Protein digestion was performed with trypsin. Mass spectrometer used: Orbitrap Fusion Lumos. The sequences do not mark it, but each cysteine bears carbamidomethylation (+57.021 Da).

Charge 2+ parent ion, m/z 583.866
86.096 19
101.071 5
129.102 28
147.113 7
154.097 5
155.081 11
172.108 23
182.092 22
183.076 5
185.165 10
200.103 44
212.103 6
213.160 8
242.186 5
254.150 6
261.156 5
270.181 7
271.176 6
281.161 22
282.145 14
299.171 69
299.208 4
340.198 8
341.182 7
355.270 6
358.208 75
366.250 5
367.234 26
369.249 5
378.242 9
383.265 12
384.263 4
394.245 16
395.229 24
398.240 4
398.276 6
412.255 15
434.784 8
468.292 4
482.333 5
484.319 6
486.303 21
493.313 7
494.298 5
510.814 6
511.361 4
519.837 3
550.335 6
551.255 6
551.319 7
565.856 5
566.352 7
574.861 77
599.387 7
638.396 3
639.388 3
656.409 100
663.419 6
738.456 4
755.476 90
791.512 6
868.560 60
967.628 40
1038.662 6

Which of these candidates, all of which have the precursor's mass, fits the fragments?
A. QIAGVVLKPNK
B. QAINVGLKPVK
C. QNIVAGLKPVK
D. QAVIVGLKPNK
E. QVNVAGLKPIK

D, that is, QAVIVGLKPNK. Count of matched b and y ions: 8 for A, 7 for B, 4 for C, 18 for D and 4 for E.

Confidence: confident, 99%
Ions assigned: 147.113 is y1 +K, 261.156 is y2 +N, 358.208 is y3 +P, 486.303 is y4 +K, 599.387 is y5 +L, 656.409 is y6 +G, 755.476 is y7 +V, 378.242 is y7²⁺, 868.560 is y8 +I, 434.784 is y8²⁺, 967.628 is y9 +V, 484.319 is y9²⁺, 1038.662 is y10 +A, 519.837 is y10²⁺, 200.103 is b2 +QA, 299.171 is b3 +V, 412.255 is b4 +I, 510.814 is b10²⁺, 129.102 is y1-H2O, 340.198 is y3-H2O, 341.182 is y3-NH3, 468.292 is y4-H2O, 639.388 is y6-NH3, 738.456 is y7-NH3, 182.092 is b2-H2O, 183.076 is b2-NH3, 281.161 is b3-H2O, 282.145 is b3-NH3, 394.245 is b4-H2O, 395.229 is b4-NH3, 493.313 is b5-H2O, 494.298 is b5-NH3, 550.335 is b6-H2O, 551.319 is b6-NH3, 663.419 is b7-H2O, 791.512 is b8-H2O, 101.071 is a1, 172.108 is a2, 271.176 is a3, 384.263 is a4, 574.861 is precursor-H2O²⁺, 185.165 is internal VI-CO, 212.103 is internal PN, 213.160 is internal VI, 242.186 is internal LK, 270.181 is internal IVG, 299.208 is internal GLK, 369.249 is internal VIVG, 383.265 is internal AVIV, 398.276 is internal VGLK, 86.096 is imm. L/I